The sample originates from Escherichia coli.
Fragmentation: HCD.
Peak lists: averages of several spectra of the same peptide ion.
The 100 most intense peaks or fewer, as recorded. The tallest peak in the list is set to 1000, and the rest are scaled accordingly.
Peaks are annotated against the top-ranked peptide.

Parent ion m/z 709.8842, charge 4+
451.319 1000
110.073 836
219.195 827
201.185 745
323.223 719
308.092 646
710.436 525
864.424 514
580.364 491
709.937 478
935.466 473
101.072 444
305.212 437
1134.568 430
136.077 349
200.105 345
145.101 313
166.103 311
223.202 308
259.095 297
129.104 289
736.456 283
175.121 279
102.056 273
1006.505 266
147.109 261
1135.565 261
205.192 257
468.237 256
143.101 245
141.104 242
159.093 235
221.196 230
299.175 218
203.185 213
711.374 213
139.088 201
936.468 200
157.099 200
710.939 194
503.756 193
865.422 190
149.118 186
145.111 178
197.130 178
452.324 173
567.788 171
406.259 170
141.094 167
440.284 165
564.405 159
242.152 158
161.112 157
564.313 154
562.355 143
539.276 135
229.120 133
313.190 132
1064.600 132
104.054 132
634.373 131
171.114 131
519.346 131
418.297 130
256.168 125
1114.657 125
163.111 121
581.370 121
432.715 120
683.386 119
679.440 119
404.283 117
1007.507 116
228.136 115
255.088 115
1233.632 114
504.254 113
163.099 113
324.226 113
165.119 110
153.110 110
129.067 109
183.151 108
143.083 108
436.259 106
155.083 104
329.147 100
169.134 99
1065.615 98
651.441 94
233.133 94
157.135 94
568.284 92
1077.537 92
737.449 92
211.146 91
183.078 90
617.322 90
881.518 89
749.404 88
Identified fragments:
451.319 → y1 +K(itraq8)
580.364 → y2 +E
679.440 → y3 +V
736.456 → y4 +G
1064.600 → y7 +AEQ
406.259 → b1 +(itraq8)-T
519.346 → b2 +L
634.373 → b3 +D
749.404 → b4 +D
864.424 → b5 +D
935.466 → b6 +A
1006.505 → b7 +A
1077.537 → b8 +A
1134.568 → b9 +G
1233.632 → b10 +V
562.355 → y2-H2O
200.105 → internal AAG
228.136 → internal AGV
256.168 → internal GVV
299.175 → internal VAQ
313.190 → internal AQL
329.147 → internal QAE
101.072 → imm(Q)
102.056 → imm(E)
305.212 → intact tag
452.324 → y1 iso1
581.370 → y2 iso1
737.449 → y4 iso1
865.422 → b5 iso1
936.468 → b6 iso1
1007.507 → b7 iso1
1065.615 → y7 iso1
1135.565 → b9 iso1
ID: (itraq8)-TLDDDAAAGVVAQLQAEQGVEK(itraq8) 99%
Modified residues: an iTRAQ 8-plex tag on the N-terminus and an iTRAQ 8-plex tag on K22 | Elemental formula: C107[13C]14H202N32[15N]2O43 | Explained intensity: 35% | Species: Escherichia coli